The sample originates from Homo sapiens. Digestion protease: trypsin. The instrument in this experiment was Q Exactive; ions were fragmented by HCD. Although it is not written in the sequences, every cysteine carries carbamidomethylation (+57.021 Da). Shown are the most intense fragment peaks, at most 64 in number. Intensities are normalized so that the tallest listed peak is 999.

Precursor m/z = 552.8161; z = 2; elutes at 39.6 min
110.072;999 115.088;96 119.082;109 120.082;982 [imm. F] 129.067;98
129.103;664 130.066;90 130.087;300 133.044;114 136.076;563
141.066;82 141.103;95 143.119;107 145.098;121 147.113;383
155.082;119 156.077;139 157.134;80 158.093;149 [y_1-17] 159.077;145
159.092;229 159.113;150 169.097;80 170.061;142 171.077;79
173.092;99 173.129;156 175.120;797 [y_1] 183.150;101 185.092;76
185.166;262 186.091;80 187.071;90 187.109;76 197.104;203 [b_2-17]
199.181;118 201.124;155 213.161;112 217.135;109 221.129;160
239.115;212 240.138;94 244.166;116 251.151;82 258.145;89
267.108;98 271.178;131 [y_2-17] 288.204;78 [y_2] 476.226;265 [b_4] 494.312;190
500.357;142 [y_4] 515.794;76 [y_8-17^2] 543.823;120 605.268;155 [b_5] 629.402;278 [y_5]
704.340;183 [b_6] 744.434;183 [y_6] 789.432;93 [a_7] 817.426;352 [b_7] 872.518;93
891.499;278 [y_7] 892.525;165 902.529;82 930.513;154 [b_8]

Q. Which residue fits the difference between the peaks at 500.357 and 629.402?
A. With a residue mass of 129.043, glutamate (E) matches the gap of 129.045.

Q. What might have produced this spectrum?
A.
1. GRFDEVLIR (0.99)

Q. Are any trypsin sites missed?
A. n = 1; after R2.

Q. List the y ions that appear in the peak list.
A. y1, y2, y4, y5, y6 and y7.